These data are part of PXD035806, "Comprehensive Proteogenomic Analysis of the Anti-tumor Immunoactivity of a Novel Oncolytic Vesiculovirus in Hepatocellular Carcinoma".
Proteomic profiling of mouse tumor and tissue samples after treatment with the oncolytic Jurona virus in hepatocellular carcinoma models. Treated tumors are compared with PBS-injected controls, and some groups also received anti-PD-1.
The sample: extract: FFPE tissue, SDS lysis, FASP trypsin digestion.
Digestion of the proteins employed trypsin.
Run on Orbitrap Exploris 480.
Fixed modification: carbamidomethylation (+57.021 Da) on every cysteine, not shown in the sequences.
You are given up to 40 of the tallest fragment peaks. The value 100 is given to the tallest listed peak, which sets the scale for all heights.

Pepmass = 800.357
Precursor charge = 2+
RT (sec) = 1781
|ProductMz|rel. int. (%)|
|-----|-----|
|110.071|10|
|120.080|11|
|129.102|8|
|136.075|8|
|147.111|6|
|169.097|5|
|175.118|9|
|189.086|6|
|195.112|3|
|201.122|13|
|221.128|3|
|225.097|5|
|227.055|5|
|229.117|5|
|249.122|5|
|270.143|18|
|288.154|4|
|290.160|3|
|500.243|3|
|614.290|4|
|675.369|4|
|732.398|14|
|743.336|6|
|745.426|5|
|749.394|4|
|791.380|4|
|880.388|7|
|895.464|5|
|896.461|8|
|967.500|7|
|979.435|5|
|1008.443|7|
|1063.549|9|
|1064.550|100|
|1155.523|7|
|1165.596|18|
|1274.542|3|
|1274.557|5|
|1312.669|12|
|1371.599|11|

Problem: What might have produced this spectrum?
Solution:
1. DISEFQHEEFYR (99%)

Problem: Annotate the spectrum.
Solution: a(2) at 201.122, y(10) at 1371.599, immonium F at 120.080, immonium H at 110.071, y(1) at 175.118, immonium Y at 136.075, y(8) at 1155.523, y(6) at 880.388, y(7) at 1008.443, y(5) at 743.336, b(2) at 229.117, a(3) at 288.154, y(4) at 614.290